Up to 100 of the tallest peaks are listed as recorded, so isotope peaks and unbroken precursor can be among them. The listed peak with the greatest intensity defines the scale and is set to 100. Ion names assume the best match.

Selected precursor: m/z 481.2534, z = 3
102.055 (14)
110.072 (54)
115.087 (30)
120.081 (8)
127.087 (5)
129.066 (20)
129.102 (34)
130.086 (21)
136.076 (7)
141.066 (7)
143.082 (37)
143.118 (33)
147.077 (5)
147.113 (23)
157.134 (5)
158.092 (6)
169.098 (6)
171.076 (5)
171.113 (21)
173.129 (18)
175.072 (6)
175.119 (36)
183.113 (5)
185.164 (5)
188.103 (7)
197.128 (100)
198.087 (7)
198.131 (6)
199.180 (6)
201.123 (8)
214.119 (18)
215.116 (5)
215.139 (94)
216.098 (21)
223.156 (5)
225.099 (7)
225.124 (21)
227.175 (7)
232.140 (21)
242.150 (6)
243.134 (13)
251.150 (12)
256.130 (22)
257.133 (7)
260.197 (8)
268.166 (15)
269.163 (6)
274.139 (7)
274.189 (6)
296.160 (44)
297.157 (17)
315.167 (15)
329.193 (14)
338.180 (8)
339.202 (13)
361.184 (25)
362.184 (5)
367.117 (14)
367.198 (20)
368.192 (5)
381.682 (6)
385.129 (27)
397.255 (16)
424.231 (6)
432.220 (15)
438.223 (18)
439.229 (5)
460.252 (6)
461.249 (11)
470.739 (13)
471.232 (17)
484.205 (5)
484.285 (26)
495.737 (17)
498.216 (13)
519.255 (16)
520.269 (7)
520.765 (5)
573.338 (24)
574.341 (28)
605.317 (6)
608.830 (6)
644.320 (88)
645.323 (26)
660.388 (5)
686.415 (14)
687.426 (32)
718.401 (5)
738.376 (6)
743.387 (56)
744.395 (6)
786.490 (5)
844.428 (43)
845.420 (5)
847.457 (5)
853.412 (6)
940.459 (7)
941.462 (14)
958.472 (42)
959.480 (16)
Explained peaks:
y1	147.11
y2	260.20
y3	397.26
y5	644.32
y6	743.39
y7	844.43
b2	243.13
b9	958.47
y1-H2O	129.10
y1-NH3	130.09
y8-NH3	941.46
y8-H2O²⁺	470.74
y8-NH3²⁺	471.23
y9-H2O²⁺	520.27
b2-H2O	225.12
b3-H2O	296.16
b4-H2O	367.20
b9-H2O	940.46
a1	102.06
a2	215.14
int AAV	242.15
int VNT-H2O	297.16
int VNT	315.17
int SHI	338.18
int C[+57.0215]SH-H2O	367.12
int C[+57.0215]SH	385.13
int C[+57.0215]SHI	498.22
immonium H	110.07
y5 M+1	645.32
y6 M+1	744.40
b9 M+1	959.48
Best hit: ELAAVNTVC[+57.0215]SHIK, very high
Modifications: carbamidomethylation on C9 | Elemental formula: C61H104N18O20S | Theoretical neutral mass: 1440.7395 Da | Explained intensity: 47% | Bonds covered: 8 of 12 | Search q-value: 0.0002 | Precursor neutral mass: 1440.738 Da | Stretches of unproven order: E1-L2, A3-N6

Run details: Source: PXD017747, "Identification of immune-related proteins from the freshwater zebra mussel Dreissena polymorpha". The sample was prepared from Dreissena polymorpha. The enzyme used for digestion was trypsin. MS instrument: Q Exactive HF.